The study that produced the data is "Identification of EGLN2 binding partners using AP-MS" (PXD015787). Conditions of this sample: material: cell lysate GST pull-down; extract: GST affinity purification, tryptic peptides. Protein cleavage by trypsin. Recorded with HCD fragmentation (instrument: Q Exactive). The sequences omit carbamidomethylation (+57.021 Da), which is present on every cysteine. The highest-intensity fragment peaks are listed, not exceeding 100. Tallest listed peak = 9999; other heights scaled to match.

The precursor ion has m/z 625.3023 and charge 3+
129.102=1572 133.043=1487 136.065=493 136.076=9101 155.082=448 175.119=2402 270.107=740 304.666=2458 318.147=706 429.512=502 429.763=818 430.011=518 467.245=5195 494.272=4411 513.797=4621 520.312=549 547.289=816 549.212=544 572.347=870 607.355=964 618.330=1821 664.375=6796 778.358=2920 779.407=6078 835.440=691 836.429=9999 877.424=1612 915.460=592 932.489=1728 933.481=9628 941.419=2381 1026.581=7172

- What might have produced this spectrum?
  TKAM[Oxidation]VACYPGN[Deamidated]GLGYVR, near certain

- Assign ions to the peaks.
  y8 (836.429) | y9 (933.481) | immonium Y (136.076) | y6 (664.375) | y7 (779.407) | y9 2+ (467.245) | y4 (494.272) | b7 (778.358) | y1 (175.119) | b8 (941.419) | b6 (618.330) | b8-CH4SO (877.424) | immonium C(cam) (133.043) | y5 (607.355) | b5 (547.289) | internal-PGN[Deamidated] (270.107) | internal-AM[Oxidation]V (318.147) | internal-PG (155.082)